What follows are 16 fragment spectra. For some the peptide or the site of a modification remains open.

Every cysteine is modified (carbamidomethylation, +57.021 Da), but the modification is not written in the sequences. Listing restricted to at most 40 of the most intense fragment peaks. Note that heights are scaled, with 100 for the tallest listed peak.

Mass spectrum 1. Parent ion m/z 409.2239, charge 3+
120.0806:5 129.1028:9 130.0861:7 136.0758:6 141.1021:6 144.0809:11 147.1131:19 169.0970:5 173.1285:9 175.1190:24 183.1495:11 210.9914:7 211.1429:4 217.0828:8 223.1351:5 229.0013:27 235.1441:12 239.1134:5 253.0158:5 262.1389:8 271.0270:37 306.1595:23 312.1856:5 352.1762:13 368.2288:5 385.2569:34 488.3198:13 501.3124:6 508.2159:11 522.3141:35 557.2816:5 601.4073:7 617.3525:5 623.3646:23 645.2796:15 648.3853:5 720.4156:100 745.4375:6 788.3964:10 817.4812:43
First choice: VPLQHELFDK
Estimated confidence: 0.90
Close rivals: nothing close
PTMs: none
Formula: C57H88N14O16
Precursor mass error: -0.3 ppm
Intensity explained: 10%
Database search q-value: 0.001
Observed mass: 1224.650 Da
Peak assignments:
120.0806 5 immonium F
129.1028 9 y1-H2O
130.0861 7 y1-NH3
136.0758 6 ?
141.1021 6 ?
144.0809 11 ?
147.1131 19 y1
169.0970 5 ?
173.1285 9 ?
175.1190 24 ?
183.1495 11 ?
210.9914 7 ?
211.1429 4 ?
217.0828 8 ?
223.1351 5 ?
229.0013 27 ?
235.1441 12 ?
239.1134 5 ?
253.0158 5 ?
262.1389 8 y2
271.0270 37 ?
306.1595 23 ?
312.1856 5 ?
352.1762 13 ?
368.2288 5 ?
385.2569 34 ?
488.3198 13 ?
501.3124 6 ?
508.2159 11 ?
522.3141 35 ?
557.2816 5 ?
601.4073 7 ?
617.3525 5 ?
623.3646 23 ?
645.2796 15 ?
648.3853 5 ?
720.4156 100 ?
745.4375 6 ?
788.3964 10 y6
817.4812 43 ?

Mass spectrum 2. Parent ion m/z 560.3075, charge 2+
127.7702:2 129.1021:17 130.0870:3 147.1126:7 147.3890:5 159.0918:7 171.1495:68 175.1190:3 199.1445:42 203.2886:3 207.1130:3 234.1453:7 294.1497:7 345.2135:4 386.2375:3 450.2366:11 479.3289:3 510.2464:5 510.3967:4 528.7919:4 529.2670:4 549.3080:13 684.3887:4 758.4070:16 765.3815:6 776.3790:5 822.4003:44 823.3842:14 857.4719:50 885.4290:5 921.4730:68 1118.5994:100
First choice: VVVGSEVGVM[Oxidation]K
Estimated confidence: 0.99
Close rivals: nothing close
PTMs: oxidation on M10
Formula: C48H86N12O16S
Precursor mass error: -0.1 ppm
Intensity explained: 66%
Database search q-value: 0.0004
Observed mass: 1118.600 Da
Peak assignments:
127.7702 2 ?
129.1021 17 y1-H2O
130.0870 3 y1-NH3
147.1126 7 y1
147.3890 5 ?
159.0918 7 ?
171.1495 68 a2
175.1190 3 ?
199.1445 42 b2
203.2886 3 ?
207.1130 3 ?
234.1453 7 ?
294.1497 7 y2
345.2135 4 ?
386.2375 3 y4-CH4SO
450.2366 11 y4
479.3289 3 ?
510.2464 5 ?
510.3967 4 ?
528.7919 4 ?
529.2670 4 ?
549.3080 13 y5
684.3887 4 ?
758.4070 16 y8-CH4SO
765.3815 6 y7
776.3790 5 ?
822.4003 44 y8
823.3842 14 ?
857.4719 50 y9-CH4SO
885.4290 5 ?
921.4730 68 y9
1118.5994 100 ?

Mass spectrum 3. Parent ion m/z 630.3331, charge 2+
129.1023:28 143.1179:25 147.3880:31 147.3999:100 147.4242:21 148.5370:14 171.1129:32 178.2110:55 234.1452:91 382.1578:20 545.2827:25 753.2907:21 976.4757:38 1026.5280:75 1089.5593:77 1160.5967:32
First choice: VALENDRIDSK
Estimated confidence: 0.90
Close rivals: nothing close
PTMs: none
Formula: C52H90N16O20
Precursor mass error: -0.1 ppm
Intensity explained: 62%
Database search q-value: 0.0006
Observed mass: 1258.652 Da
Peak assignments:
129.1023 28 y1-H2O
143.1179 25 a2
147.3880 31 ?
147.3999 100 ?
147.4242 21 ?
148.5370 14 ?
171.1129 32 b2
178.2110 55 ?
234.1452 91 y2
382.1578 20 ?
545.2827 25 y9²⁺
753.2907 21 ?
976.4757 38 y8
1026.5280 75 b9
1089.5593 77 y9
1160.5967 32 y10

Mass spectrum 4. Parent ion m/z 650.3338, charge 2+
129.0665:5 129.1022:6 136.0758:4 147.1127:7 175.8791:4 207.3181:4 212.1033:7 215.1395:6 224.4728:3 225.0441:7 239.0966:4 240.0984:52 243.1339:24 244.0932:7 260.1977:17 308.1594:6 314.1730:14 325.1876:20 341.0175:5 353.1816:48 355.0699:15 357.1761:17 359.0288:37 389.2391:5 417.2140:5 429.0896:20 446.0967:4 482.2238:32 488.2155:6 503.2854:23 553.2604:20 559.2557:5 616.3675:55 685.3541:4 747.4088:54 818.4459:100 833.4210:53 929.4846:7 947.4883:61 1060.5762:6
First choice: [Gln->pyro-Glu]-QQLEAMLNELK
Estimated confidence: 0.99
Close rivals: nothing close
PTMs: cyclisation to pyroglutamate on the N-terminus
Formula: C56H94N14O19S
Precursor mass error: -0.8 ppm
Intensity explained: 76%
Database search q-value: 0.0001
Observed mass: 1298.653 Da
Peak assignments:
129.0665 5 ?
129.1022 6 y1-H2O
136.0758 4 ?
147.1127 7 y1
175.8791 4 ?
207.3181 4 ?
212.1033 7 a2
215.1395 6 internal LE-CO
224.4728 3 ?
225.0441 7 ?
239.0966 4 ?
240.0984 52 b2
243.1339 24 internal LE
244.0932 7 internal NE
260.1977 17 y2
308.1594 6 ?
314.1730 14 internal LEA
325.1876 20 a3
341.0175 5 ?
353.1816 48 b3
355.0699 15 ?
357.1761 17 internal LNE
359.0288 37 ?
389.2391 5 y3
417.2140 5 ?
429.0896 20 ?
446.0967 4 ?
482.2238 32 b4
488.2155 6 internal MLNE
503.2854 23 y4
553.2604 20 b5
559.2557 5 ?
616.3675 55 y5
685.3541 4 ?
747.4088 54 y6
818.4459 100 y7
833.4210 53 ?
929.4846 7 y8-H2O
947.4883 61 y8
1060.5762 6 y9

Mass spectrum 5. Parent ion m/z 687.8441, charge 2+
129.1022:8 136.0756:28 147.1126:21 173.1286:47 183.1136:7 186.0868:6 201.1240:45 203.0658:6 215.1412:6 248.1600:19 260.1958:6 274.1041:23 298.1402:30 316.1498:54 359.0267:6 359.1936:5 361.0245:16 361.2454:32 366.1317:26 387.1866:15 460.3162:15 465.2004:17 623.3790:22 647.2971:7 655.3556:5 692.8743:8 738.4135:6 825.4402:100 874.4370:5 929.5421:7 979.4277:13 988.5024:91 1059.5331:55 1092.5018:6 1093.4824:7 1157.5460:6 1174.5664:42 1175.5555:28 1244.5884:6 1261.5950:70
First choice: LSDAYSDYVLTK
Estimated confidence: 0.99
Close rivals: nothing close
PTMs: none
Formula: C62H95N13O22
Precursor mass error: +1.6 ppm
Intensity explained: 87%
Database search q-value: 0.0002
Observed mass: 1373.674 Da
Peak assignments:
129.1022 8 y1-H2O
136.0756 28 immonium Y
147.1126 21 y1
173.1286 47 a2
183.1136 7 b2-H2O
186.0868 6 ?
201.1240 45 b2
203.0658 6 internal SD
215.1412 6 internal LT
248.1600 19 y2
260.1958 6 ?
274.1041 23 internal SDA
298.1402 30 b3-H2O
316.1498 54 b3
359.0267 6 ?
359.1936 5 a4
361.0245 16 ?
361.2454 32 y3
366.1317 26 internal YSD
387.1866 15 b4
460.3162 15 y4
465.2004 17 internal SDYV
623.3790 22 y5
647.2971 7 ?
655.3556 5 ?
692.8743 8 ?
738.4135 6 y6
825.4402 100 y7
874.4370 5 ?
929.5421 7 ?
979.4277 13 ?
988.5024 91 y8
1059.5331 55 y9
1092.5018 6 ?
1093.4824 7 ?
1157.5460 6 y10-NH3
1174.5664 42 y10
1175.5555 28 ?
1244.5884 6 y11-NH3
1261.5950 70 y11

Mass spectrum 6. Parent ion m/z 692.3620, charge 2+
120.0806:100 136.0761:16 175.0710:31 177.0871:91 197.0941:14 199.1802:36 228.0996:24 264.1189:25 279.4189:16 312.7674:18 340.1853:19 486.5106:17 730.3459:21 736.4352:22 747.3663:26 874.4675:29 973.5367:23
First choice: LLGANIYEVFSSA
Estimated confidence: 0.90
Close rivals: nothing close
PTMs: none
Formula: C64H98N14O20
Precursor mass error: +0.9 ppm
Intensity explained: 67%
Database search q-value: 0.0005
Observed mass: 1382.709 Da
Peak assignments:
120.0806 100 immonium F
136.0761 16 immonium Y
175.0710 31 internal SS
177.0871 91 y2
197.0941 14 ?
199.1802 36 a2
228.0996 24 ?
264.1189 25 y3
279.4189 16 ?
312.7674 18 ?
340.1853 19 ?
486.5106 17 ?
730.3459 21 ?
736.4352 22 ?
747.3663 26 ?
874.4675 29 b8
973.5367 23 b9

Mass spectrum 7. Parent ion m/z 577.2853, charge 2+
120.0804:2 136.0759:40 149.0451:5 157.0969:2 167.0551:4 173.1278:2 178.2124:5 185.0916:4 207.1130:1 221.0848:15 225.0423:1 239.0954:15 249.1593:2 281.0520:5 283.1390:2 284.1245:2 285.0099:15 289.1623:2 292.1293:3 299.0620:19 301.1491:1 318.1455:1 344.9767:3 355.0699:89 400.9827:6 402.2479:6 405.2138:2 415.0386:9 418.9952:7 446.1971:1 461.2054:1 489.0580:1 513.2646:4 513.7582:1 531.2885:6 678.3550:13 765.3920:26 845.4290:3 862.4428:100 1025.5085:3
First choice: GAYPSFELGGR
Estimated confidence: 0.99
Close rivals: nothing close
PTMs: none
Formula: C52H76N14O16
Precursor mass error: -0.3 ppm
Intensity explained: 48%
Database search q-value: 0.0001
Observed mass: 1152.556 Da
Peak assignments:
120.0804 2 immonium F
136.0759 40 immonium Y
149.0451 5 ?
157.0969 2 internal PS-CO
167.0551 4 ?
173.1278 2 ?
178.2124 5 ?
185.0916 4 internal PS
207.1130 1 ?
221.0848 15 ?
225.0423 1 ?
239.0954 15 ?
249.1593 2 ?
281.0520 5 ?
283.1390 2 ?
284.1245 2 ?
285.0099 15 ?
289.1623 2 y3
292.1293 3 b3
299.0620 19 ?
301.1491 1 ?
318.1455 1 ?
344.9767 3 ?
355.0699 89 ?
400.9827 6 ?
402.2479 6 y4
405.2138 2 ?
415.0386 9 ?
418.9952 7 ?
446.1971 1 ?
461.2054 1 internal PSFE
489.0580 1 ?
513.2646 4 ?
513.7582 1 ?
531.2885 6 y5
678.3550 13 y6
765.3920 26 y7
845.4290 3 ?
862.4428 100 y8
1025.5085 3 y9

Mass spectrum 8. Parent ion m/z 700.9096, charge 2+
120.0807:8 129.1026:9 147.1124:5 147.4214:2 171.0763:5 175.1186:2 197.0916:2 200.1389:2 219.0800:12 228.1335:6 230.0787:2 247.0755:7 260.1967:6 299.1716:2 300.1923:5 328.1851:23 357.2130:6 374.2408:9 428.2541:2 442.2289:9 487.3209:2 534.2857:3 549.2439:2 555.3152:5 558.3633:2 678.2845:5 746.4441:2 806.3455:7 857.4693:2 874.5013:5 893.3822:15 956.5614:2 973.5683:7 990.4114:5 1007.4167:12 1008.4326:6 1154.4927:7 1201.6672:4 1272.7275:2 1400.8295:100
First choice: KAEVVQVITNTAK
Estimated confidence: 0.90
Close rivals: nothing close
PTMs: none
Formula: C61H109N17O20
Precursor mass error: +0.8 ppm
Intensity explained: 13%
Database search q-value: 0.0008
Observed mass: 1399.805 Da
Peak assignments:
120.0807 8 ?
129.1026 9 y1-H2O
147.1124 5 y1
147.4214 2 ?
171.0763 5 ?
175.1186 2 ?
197.0916 2 ?
200.1389 2 b2
219.0800 12 ?
228.1335 6 ?
230.0787 2 ?
247.0755 7 ?
260.1967 6 ?
299.1716 2 ?
300.1923 5 ?
328.1851 23 ?
357.2130 6 ?
374.2408 9 ?
428.2541 2 b4
442.2289 9 ?
487.3209 2 ?
534.2857 3 y5
549.2439 2 ?
555.3152 5 ?
558.3633 2 ?
678.2845 5 ?
746.4441 2 y7
806.3455 7 ?
857.4693 2 y8-NH3
874.5013 5 y8
893.3822 15 ?
956.5614 2 ?
973.5683 7 y9
990.4114 5 ?
1007.4167 12 ?
1008.4326 6 ?
1154.4927 7 ?
1201.6672 4 y11
1272.7275 2 y12
1400.8295 100 ?

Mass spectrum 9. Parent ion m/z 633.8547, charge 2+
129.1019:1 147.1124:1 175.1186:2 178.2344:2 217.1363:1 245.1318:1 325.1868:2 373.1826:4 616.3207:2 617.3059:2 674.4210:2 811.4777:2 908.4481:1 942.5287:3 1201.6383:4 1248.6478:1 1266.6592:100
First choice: NPLMHPAFIVK
Estimated confidence: 0.90
Close rivals: nothing close
PTMs: none
Formula: C60H95N15O13S
Precursor mass error: -0.5 ppm
Intensity explained: 9%
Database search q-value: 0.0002
Observed mass: 1265.695 Da
Peak assignments:
129.1019 1 y1-H2O
147.1124 1 y1
175.1186 2 ?
178.2344 2 ?
217.1363 1 ?
245.1318 1 ?
325.1868 2 b3
373.1826 4 ?
616.3207 2 ?
617.3059 2 ?
674.4210 2 y6
811.4777 2 y7
908.4481 1 b8
942.5287 3 y8
1201.6383 4 ?
1248.6478 1 ?
1266.6592 100 ?

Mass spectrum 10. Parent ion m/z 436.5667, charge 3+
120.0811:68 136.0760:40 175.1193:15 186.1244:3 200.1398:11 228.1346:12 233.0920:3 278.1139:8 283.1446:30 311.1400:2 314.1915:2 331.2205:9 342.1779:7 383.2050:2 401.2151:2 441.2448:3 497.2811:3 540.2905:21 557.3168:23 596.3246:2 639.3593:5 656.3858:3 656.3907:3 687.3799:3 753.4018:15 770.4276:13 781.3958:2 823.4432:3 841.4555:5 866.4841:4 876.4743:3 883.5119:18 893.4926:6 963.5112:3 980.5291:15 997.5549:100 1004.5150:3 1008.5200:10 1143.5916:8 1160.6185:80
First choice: FYNLNVPERR
Estimated confidence: 0.99
Close rivals: nothing close
PTMs: none
Formula: C59H90N18O16
Precursor mass error: +0.0 ppm
Intensity explained: 90%
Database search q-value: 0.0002
Observed mass: 1306.678 Da
Peak assignments:
120.0811 68 immonium F
136.0760 40 immonium Y
175.1193 15 y1
186.1244 3 ?
200.1398 11 internal NL-CO
228.1346 12 internal NL
233.0920 3 ?
278.1139 8 internal YN
283.1446 30 a2
311.1400 2 b2
314.1915 2 y2-NH3
331.2205 9 y2
342.1779 7 internal NLN
383.2050 2 internal PER
401.2151 2 ?
441.2448 3 internal NLNV
497.2811 3 ?
540.2905 21 y4-NH3
557.3168 23 y4
596.3246 2 ?
639.3593 5 y5-NH3
656.3858 3 y5
656.3907 3 ?
687.3799 3 ?
753.4018 15 y6-NH3
770.4276 13 y6
781.3958 2 ?
823.4432 3 ?
841.4555 5 ?
866.4841 4 y7-NH3
876.4743 3 ?
883.5119 18 y7
893.4926 6 ?
963.5112 3 ?
980.5291 15 y8-NH3
997.5549 100 y8
1004.5150 3 ?
1008.5200 10 ?
1143.5916 8 y9-NH3
1160.6185 80 y9

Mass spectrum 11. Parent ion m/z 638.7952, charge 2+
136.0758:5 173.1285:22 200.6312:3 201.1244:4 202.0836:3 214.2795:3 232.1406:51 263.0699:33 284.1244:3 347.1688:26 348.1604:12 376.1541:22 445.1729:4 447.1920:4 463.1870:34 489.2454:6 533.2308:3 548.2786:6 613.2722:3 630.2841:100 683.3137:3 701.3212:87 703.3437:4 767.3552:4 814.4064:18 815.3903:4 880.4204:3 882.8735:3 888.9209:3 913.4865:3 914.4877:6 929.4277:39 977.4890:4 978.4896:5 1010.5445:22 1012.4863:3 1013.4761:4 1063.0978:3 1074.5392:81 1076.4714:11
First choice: M[Oxidation]TVDEANEVPR
Estimated confidence: 0.60
Close rivals: none of these - 0.40
Observed mass: 1275.576 Da
Peak assignments:
136.0758 5 ?
173.1285 22 ?
200.6312 3 ?
201.1244 4 ?
202.0836 3 ?
214.2795 3 ?
232.1406 51 ?
263.0699 33 ?
284.1244 3 ?
347.1688 26 ?
348.1604 12 b3
376.1541 22 ?
445.1729 4 b4-H2O
447.1920 4 ?
463.1870 34 b4
489.2454 6 ?
533.2308 3 ?
548.2786 6 ?
613.2722 3 ?
630.2841 100 precursor-NH3²⁺
683.3137 3 ?
701.3212 87 ?
703.3437 4 ?
767.3552 4 ?
814.4064 18 y7
815.3903 4 ?
880.4204 3 ?
882.8735 3 ?
888.9209 3 ?
913.4865 3 ?
914.4877 6 ?
929.4277 39 y8
977.4890 4 ?
978.4896 5 ?
1010.5445 22 ?
1012.4863 3 ?
1013.4761 4 ?
1063.0978 3 ?
1074.5392 81 ?
1076.4714 11 ?

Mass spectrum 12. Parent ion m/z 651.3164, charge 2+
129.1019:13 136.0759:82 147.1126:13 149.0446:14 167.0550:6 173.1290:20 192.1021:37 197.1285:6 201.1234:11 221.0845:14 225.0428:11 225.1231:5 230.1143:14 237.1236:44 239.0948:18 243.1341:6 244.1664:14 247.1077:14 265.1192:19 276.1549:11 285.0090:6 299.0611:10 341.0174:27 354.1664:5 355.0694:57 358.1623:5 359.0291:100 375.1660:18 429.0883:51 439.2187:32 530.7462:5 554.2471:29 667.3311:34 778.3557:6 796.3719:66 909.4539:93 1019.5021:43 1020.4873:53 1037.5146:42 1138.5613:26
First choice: YTQLELDYEK
Estimated confidence: 0.99
Close rivals: nothing close
PTMs: none
Formula: C59H88N12O21
Precursor mass error: -0.3 ppm
Intensity explained: 62%
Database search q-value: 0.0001
Observed mass: 1300.618 Da
Peak assignments:
129.1019 13 y1-H2O
136.0759 82 immonium Y
147.1126 13 y1
149.0446 14 ?
167.0550 6 ?
173.1290 20 ?
192.1021 37 ?
197.1285 6 ?
201.1234 11 ?
221.0845 14 ?
225.0428 11 ?
225.1231 5 internal LE-H2O
230.1143 14 internal TQ
237.1236 44 a2
239.0948 18 ?
243.1341 6 internal LE
244.1664 14 ?
247.1077 14 b2-H2O
265.1192 19 b2
276.1549 11 y2
285.0090 6 ?
299.0611 10 ?
341.0174 27 ?
354.1664 5 ?
355.0694 57 ?
358.1623 5 internal ELD
359.0291 100 ?
375.1660 18 b3-H2O
429.0883 51 ?
439.2187 32 y3
530.7462 5 ?
554.2471 29 y4
667.3311 34 y5
778.3557 6 y6-H2O
796.3719 66 y6
909.4539 93 y7
1019.5021 43 y8-H2O
1020.4873 53 y8-NH3
1037.5146 42 y8
1138.5613 26 y9

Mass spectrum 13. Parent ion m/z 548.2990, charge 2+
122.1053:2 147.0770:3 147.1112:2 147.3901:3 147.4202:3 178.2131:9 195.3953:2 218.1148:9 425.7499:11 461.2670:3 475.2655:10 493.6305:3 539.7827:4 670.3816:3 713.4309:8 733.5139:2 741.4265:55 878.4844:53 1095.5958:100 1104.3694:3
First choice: LRLDTAAHAQ
Estimated confidence: 0.90
Close rivals: nothing close
PTMs: none
Formula: C46H78N16O15
Precursor mass error: +0.2 ppm
Intensity explained: 85%
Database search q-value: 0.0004
Observed mass: 1094.583 Da
Peak assignments:
122.1053 2 ?
147.0770 3 y1
147.1112 2 ?
147.3901 3 ?
147.4202 3 ?
178.2131 9 ?
195.3953 2 ?
218.1148 9 y2
425.7499 11 ?
461.2670 3 ?
475.2655 10 b9²⁺
493.6305 3 ?
539.7827 4 precursor-NH3²⁺
670.3816 3 b6
713.4309 8 a7
733.5139 2 ?
741.4265 55 b7
878.4844 53 b8
1095.5958 100 precursor
1104.3694 3 ?

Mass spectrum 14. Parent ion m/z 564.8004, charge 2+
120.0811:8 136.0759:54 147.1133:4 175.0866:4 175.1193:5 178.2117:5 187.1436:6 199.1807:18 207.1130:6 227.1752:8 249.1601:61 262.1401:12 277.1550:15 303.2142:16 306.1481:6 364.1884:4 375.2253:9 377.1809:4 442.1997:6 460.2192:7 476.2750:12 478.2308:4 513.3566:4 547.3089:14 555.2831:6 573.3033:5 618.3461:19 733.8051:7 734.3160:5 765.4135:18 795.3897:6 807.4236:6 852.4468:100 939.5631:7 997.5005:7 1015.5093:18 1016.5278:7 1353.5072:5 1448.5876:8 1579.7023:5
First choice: LYSFAATIDK
Estimated confidence: 0.99
Close rivals: nothing close
PTMs: none
Formula: C53H81N11O16
Precursor mass error: -0.0 ppm
Intensity explained: 69%
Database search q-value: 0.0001
Observed mass: 1127.586 Da
Peak assignments:
120.0811 8 immonium F
136.0759 54 immonium Y
147.1133 4 y1
175.0866 4 ?
175.1193 5 ?
178.2117 5 ?
187.1436 6 ?
199.1807 18 ?
207.1130 6 ?
227.1752 8 ?
249.1601 61 a2
262.1401 12 y2
277.1550 15 b2
303.2142 16 ?
306.1481 6 ?
364.1884 4 b3
375.2253 9 y3
377.1809 4 internal SFAA
442.1997 6 ?
460.2192 7 ?
476.2750 12 y4
478.2308 4 ?
513.3566 4 ?
547.3089 14 y5
555.2831 6 ?
573.3033 5 ?
618.3461 19 y6
733.8051 7 ?
734.3160 5 ?
765.4135 18 y7
795.3897 6 ?
807.4236 6 ?
852.4468 100 y8
939.5631 7 ?
997.5005 7 y9-H2O
1015.5093 18 y9
1016.5278 7 ?
1353.5072 5 ?
1448.5876 8 ?
1579.7023 5 ?

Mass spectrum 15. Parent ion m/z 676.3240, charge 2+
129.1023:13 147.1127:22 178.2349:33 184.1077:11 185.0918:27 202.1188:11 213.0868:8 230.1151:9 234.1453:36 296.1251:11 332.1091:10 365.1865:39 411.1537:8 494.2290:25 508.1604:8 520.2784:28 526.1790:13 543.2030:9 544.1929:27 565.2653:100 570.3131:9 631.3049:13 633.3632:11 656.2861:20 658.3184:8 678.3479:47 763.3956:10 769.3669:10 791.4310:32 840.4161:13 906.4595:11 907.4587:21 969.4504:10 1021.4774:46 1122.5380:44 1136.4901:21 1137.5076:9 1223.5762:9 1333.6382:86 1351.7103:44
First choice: QTTDDLIAEMSK
Estimated confidence: 0.99
Close rivals: nothing close
PTMs: none
Formula: C55H94N14O23S
Precursor mass error: -0.2 ppm
Intensity explained: 60%
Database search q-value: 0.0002
Observed mass: 1350.633 Da
Peak assignments:
129.1023 13 y1-H2O
147.1127 22 y1
178.2349 33 ?
184.1077 11 ?
185.0918 27 ?
202.1188 11 a2
213.0868 8 b2-NH3
230.1151 9 b2
234.1453 36 y2
296.1251 11 ?
332.1091 10 internal TDD
365.1865 39 y3
411.1537 8 ?
494.2290 25 y4
508.1604 8 ?
520.2784 28 ?
526.1790 13 ?
543.2030 9 b5-H2O
544.1929 27 b5-NH3
565.2653 100 y5
570.3131 9 ?
631.3049 13 ?
633.3632 11 ?
656.2861 20 b6-H2O
658.3184 8 ?
678.3479 47 y6
763.3956 10 ?
769.3669 10 b7-H2O
791.4310 32 y7
840.4161 13 b8-H2O
906.4595 11 y8
907.4587 21 ?
969.4504 10 b9-H2O
1021.4774 46 y9
1122.5380 44 y10
1136.4901 21 ?
1137.5076 9 ?
1223.5762 9 y11
1333.6382 86 ?
1351.7103 44 ?

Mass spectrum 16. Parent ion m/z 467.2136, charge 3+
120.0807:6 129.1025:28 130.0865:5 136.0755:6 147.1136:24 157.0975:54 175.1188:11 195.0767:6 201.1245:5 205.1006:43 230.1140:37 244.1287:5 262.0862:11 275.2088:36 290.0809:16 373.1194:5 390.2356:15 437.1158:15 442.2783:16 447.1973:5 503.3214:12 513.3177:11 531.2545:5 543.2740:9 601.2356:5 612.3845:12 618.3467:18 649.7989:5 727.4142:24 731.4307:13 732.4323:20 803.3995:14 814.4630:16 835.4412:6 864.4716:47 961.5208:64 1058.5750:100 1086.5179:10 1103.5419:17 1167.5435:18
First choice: TMCEM[Oxidation]LDLDKK
Estimated confidence: 0.98
Close rivals: nothing close
PTMs: oxidation on M5
Formula: C56H98N14O21S3
Precursor mass error: -0.2 ppm
Intensity explained: 32%
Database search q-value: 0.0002
Observed mass: 1398.619 Da
Peak assignments:
120.0807 6 ?
129.1025 28 y1-H2O
130.0865 5 y1-NH3
136.0755 6 ?
147.1136 24 y1
157.0975 54 ?
175.1188 11 ?
195.0767 6 ?
201.1245 5 ?
205.1006 43 a2
230.1140 37 ?
244.1287 5 ?
262.0862 11 ?
275.2088 36 y2
290.0809 16 ?
373.1194 5 ?
390.2356 15 y3
437.1158 15 internal CEM[Oxidation]
442.2783 16 ?
447.1973 5 ?
503.3214 12 y4
513.3177 11 ?
531.2545 5 ?
543.2740 9 ?
601.2356 5 ?
612.3845 12 ?
618.3467 18 y5
649.7989 5 y10²⁺
727.4142 24 ?
731.4307 13 y6
732.4323 20 ?
803.3995 14 ?
814.4630 16 ?
835.4412 6 ?
864.4716 47 ?
961.5208 64 ?
1058.5750 100 ?
1086.5179 10 ?
1103.5419 17 y9-CH4SO
1167.5435 18 y9

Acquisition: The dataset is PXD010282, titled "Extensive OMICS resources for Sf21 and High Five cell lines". Species in the dataset: Spodoptera frugiperda and Trichoplusia ni. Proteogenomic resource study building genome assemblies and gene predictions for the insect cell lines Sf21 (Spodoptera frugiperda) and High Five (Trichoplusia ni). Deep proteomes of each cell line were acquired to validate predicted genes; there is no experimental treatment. enzyme=trypsin. Processing: isotope clusters collapsed and converted to charge 1; other peaks left as measured.